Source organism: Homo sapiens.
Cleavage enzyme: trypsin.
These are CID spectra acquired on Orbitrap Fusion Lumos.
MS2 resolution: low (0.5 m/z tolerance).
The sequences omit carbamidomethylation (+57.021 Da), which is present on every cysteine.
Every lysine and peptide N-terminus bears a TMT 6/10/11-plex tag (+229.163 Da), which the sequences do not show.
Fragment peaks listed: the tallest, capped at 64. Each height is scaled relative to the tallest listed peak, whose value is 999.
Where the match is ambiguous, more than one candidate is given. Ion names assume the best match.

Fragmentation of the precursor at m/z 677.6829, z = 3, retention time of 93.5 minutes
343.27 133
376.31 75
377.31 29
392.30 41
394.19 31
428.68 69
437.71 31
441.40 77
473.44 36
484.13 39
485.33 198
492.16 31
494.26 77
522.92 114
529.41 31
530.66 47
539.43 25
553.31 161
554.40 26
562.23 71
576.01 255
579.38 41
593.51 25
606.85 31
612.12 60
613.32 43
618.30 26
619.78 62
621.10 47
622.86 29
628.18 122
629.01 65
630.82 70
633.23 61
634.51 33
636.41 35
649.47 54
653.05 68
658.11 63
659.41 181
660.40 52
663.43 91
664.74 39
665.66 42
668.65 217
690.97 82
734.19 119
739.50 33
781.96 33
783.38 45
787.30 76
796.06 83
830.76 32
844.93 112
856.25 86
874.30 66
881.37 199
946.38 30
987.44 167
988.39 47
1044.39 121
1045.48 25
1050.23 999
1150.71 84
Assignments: 343.27 [y3]; 392.30 [y7-H3PO4++]; 485.33 [b7-H2O++]; 522.92 [y8++]; 553.31 [y5]; 554.40 [y5 13C]; 576.01 [b8++]; 579.38 [y9++]; 622.86 [y10++]; 636.41 [y6-H3PO4]; 690.97 [b10-H3PO4++]; 734.19 [y6]; 783.38 [y7-H3PO4]; 796.06 [b12-H3PO4++]; 844.93 [b12++ or b13-H3PO4++]; 856.25 [b6-H2O]; 874.30 [b6]; 881.37 [y7]; 946.38 [y8-H3PO4]; 987.44 [b7]; 988.39 [b7 13C]; 1044.39 [y8]; 1045.48 [y8 13C]; 1150.71 [b8]
Shortlist:
1) VESLESLYFT[+79.9663]PIPAR - 99%
Modified residues: phosphorylation on T10; Calculated mass: 2030.0328 Da; Mass error: -2.9 ppm; Intensity explained: 41%; Bonds covered: 7 of 14; Source protein: Nuclear mitotic apparatus protein 1 (NUMA1, Q14980); Location: 1767-1781; Observed mass: 2030.027 Da; Order not shown by the fragments: V1-E5, P11-I12, P13-R15